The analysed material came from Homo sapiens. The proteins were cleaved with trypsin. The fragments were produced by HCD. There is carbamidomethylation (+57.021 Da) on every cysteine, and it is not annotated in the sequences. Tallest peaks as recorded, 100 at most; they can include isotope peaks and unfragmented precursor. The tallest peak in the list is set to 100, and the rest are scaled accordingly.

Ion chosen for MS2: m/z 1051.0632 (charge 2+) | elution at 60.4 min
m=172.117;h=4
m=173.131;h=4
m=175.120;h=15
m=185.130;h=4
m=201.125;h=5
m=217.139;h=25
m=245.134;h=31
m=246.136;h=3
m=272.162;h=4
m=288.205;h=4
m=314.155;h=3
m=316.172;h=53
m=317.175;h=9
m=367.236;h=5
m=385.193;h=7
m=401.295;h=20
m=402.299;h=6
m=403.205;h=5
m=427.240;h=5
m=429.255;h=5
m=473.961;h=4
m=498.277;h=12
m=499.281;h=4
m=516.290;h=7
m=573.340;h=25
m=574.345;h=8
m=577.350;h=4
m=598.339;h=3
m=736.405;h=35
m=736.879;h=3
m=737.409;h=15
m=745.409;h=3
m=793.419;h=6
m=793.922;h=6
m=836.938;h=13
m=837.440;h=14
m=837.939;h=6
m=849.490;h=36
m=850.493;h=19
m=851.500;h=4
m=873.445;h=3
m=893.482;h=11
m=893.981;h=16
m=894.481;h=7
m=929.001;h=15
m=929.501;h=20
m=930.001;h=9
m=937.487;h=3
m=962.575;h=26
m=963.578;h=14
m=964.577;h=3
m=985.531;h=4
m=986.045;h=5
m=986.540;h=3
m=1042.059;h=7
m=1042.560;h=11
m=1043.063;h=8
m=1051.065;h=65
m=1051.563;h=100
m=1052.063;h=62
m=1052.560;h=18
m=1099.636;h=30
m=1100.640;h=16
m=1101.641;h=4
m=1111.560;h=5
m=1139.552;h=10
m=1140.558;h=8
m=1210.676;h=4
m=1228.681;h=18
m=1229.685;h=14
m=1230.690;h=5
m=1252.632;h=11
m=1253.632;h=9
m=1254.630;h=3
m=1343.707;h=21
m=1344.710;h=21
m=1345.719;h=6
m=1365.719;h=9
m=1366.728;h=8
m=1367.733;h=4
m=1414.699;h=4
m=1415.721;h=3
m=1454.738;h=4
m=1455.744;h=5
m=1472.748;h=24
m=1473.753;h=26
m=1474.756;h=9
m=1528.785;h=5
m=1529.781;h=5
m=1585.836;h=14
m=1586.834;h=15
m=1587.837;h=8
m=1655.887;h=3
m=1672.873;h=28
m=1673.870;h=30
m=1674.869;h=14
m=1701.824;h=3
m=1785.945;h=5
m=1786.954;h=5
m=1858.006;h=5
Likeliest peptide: MLALSLEDEHLLYGDIIR
How sure: 99%
Elemental formula: C94H153N23O29S | Bond coverage: 15 of 17 | Source protein: UDP-GalNAc:beta-1,3-N-acetylgalactosaminyltransferase 1 (B3GALNT1, O75752) | Taxon: Homo sapiens | Residues whose order the peaks leave open: M1-L2, G14-D15
Identified fragments: prec++ M+1 (1051.563) | prec++ (1051.065) | prec++ M+2 (1052.063) | b3 (316.172) | y7 (849.490) | y6 (736.405) | b2 (245.134) | y14 M+1 (1673.870) | y9 (1099.636) | y14 (1672.873) | y8 (962.575) | y12 M+1 (1473.753) | y5 (573.340) | a2 (217.139) | y12 (1472.748) | y11 M+1 (1344.710) | y11 (1343.707) | y3 (401.295) | y16++ M+1 (929.501) | y7 M+1 (850.493) | prec++ M+3 (1052.560) | y10 (1228.681) | y9 M+1 (1100.640) | y15++ M+1 (893.981) | y13 M+1 (1586.834) | y6 M+1 (737.409) | y16++ (929.001) | y1 (175.120) | y13 (1585.836) | y10 M+1 (1229.685) | y8 M+1 (963.578) | y14++ M+1 (837.440) | y14 M+2 (1674.869) | y14++ (836.938) | b5-H2O (498.277) | prec-NH3++ (1042.560) | y15++ (893.482) | b11 (1252.632) | b10 (1139.552) | b11 M+1 (1253.632) | b12 (1365.719) | y16++ M+2 (930.001) | y12 M+2 (1474.756) | b3 M+1 (317.175) | y13 M+2 (1587.837) | y5 M+1 (574.345) | b10 M+1 (1140.558) | b12 M+1 (1366.728) | prec-NH3++ M+1 (1043.063) | b5 (516.290) | y15++ M+2 (894.481) | prec-H2O++ (1042.059) | y13++ (793.419) | y13++ M+1 (793.922) | y11 M+2 (1345.719) | y14++ M+2 (837.939) | y3 M+1 (402.299) | y15 (1785.945) | y10 M+2 (1230.690) | y15 M+1 (1786.954) | internal LS (201.125) | b4 (429.255) | a10 (1111.560) | y12-H2O M+1 (1455.744) | b13 M+1 (1529.781) | b13 (1528.785) | y12-H2O (1454.738) | y9 M+2 (1101.641) | y10-H2O (1210.676) | b5-H2O M+1 (499.281) | internal LA (185.130) | y2 (288.205) | y7 M+2 (851.500) | internal LS-CO (173.131) | b12 M+2 (1367.733) | internal ALS (272.162) | b8 (873.445) | y12++ (736.879) | y8 M+2 (964.577) | b2 M+1 (246.136) | b11 M+2 (1254.630)